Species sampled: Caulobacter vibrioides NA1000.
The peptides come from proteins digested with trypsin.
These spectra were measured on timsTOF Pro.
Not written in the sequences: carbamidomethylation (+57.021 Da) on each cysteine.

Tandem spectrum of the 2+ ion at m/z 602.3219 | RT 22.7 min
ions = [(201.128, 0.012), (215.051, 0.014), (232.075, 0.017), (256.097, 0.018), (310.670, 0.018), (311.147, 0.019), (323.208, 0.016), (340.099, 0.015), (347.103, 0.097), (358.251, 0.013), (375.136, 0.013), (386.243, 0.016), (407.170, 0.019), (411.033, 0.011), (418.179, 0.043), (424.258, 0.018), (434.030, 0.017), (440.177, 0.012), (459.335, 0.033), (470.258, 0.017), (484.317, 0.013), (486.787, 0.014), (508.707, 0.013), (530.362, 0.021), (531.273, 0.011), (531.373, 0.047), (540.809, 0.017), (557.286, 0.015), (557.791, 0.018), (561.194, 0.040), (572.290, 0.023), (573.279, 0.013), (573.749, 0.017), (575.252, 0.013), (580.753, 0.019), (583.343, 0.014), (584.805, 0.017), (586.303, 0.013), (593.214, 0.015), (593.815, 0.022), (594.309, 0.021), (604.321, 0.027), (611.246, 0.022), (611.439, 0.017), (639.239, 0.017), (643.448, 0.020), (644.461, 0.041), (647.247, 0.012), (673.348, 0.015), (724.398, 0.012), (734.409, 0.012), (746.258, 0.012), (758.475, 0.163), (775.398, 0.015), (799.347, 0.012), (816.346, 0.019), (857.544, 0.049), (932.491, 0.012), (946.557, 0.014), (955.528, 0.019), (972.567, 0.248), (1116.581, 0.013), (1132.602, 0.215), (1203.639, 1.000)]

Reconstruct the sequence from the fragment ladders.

The precursor at m/z 602.3219, charge 2+, has a neutral mass of 1202.629 Da.

Start at 19.018 (water plus a proton) and follow the y series from the C-terminus:
y ion 530.362: +511.344 = residues not identified by this step
y ion 643.448: +113.086 = L/I
y ion 758.475: +115.027 = D
y ion 857.544: +99.069 = V
y ion 972.567: +115.023 = D
y ion 1132.602: +160.035 = C(+57.02)
Subtracting the last y ion from MH+: 71.03 = A

b ladder from the N-terminus, baseline proton = 1.007:
b2 232.075: +231.068 = a gap that may be A + C(+57.02) (this step gives no order)
b3 347.103: +115.028 = D
b5 561.194: +214.091 = a gap that may be D + V (this step gives no order)
b ion 816.346: +255.152 = a gap that may be R + V (this step gives no order)
End of the b ladder to MH+ - H2O: 369.28 = residues not identified by this step

Given the precursor mass, the b ion at 816.346 and the y ion at 530.362 break bonds that are 142.06 apart: a gap consistent with A + A

Together the steps give ACDVDL[142.06 Da][369.28 Da], with each open stretch written as its mass. Read L as L or I.

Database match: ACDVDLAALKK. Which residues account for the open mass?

AA accounts for the 142.06 gap (calc. 142.074).
LKK accounts for the 369.28 gap (calc. 369.274).
Whole peptide: calculated 1202.633 Da, measured 1202.629.

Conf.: very strong, 99%
Assignments: 232.08 b2 | 347.10 b3 | 486.79 y9++ | 530.36 y5 | 557.79 y10-H2O++ | 561.19 b5 | 593.82 prec-NH3++ | 643.45 y6 | 758.48 y7 | 816.35 b8 | 857.54 y8 | 972.57 y9 | 1132.60 y10 | 1203.64 prec